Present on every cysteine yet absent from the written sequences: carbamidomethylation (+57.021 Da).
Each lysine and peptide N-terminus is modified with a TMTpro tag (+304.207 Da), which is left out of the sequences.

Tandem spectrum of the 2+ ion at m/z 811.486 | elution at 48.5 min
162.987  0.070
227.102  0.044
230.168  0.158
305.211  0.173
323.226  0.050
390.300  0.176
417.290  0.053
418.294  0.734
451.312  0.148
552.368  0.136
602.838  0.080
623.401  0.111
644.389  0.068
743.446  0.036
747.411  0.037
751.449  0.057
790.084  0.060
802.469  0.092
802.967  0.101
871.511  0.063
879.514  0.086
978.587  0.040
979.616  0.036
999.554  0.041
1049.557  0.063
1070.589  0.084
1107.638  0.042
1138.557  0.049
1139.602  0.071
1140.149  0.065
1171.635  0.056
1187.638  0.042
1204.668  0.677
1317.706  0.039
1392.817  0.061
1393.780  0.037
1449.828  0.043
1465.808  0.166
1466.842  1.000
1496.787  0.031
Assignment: LPEVQQATK (99%)
PTMs: only the fixed ones
Molecular formula: C60[13C]14H126N14[15N]4O21
Cleavages seen: 8 of 8
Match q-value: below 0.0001
From protein: Treacle protein (TCOF1, Q13428)
Residues whose order the peaks leave open: none
Labelled peaks:
451.31 y(1)
552.37 y(2)
623.40 y(3)
751.45 y(4)
879.51 y(5)
978.59 y(6)
1107.64 y(7)
1204.67 y(8)
602.84 y(8)++
418.29 b(1)
644.39 b(3)
743.45 b(4)
871.51 b(5)
999.55 b(6)
1070.59 b(7)
1171.64 b(8)
1187.64 y(8)-NH3
390.30 a(1)
802.47 p-H2O++
802.97 p-NH3++
227.10 internal-PE
305.21 intact tag

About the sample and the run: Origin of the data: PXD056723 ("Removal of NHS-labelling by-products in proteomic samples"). Species listed for the study: Homo sapiens and Bos taurus. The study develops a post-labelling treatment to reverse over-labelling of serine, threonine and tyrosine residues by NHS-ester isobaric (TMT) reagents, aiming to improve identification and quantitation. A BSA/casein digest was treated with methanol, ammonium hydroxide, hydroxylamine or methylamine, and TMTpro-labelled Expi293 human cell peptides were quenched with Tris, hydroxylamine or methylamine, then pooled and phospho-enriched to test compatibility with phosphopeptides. Conditions of this sample: strain: Expi293; material: cell line tryptic peptides; treatment: Tris quench. The protease here was trypsin. Mass spectrometer: Orbitrap Ascend. Fragmentation method: HCD.